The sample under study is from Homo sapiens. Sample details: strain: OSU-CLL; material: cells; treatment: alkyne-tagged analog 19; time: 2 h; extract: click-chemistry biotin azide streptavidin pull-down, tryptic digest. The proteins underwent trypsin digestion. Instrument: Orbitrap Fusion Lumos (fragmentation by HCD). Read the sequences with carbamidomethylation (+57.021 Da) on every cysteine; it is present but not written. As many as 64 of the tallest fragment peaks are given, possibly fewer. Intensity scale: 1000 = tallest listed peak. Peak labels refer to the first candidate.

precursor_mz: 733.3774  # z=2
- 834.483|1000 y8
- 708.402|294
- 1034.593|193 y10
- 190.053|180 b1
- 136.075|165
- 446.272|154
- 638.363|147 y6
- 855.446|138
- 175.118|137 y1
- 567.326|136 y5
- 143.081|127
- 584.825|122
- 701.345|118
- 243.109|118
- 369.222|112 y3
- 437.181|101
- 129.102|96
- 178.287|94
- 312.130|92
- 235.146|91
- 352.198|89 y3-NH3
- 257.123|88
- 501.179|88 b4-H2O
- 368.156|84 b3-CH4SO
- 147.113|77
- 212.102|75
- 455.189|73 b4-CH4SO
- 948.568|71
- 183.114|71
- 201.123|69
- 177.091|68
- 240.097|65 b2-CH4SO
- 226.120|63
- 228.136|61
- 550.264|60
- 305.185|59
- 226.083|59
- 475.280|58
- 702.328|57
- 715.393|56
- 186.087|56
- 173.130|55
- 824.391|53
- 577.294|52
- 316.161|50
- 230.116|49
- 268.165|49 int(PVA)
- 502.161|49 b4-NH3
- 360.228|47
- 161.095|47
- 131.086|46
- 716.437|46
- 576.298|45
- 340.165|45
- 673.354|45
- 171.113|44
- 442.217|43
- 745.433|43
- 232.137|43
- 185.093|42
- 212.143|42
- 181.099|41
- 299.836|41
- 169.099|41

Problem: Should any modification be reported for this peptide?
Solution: Yes, list acetylation on the N-terminus and oxidation on M1.

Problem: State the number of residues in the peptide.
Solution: Number of residues: 13.

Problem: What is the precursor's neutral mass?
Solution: That works out to 1464.740 Da: (m/z − 1.00728) × 2.

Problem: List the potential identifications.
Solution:
  (+42.01)-M(+15.99)NQSIPVAPTPPR, probability 99%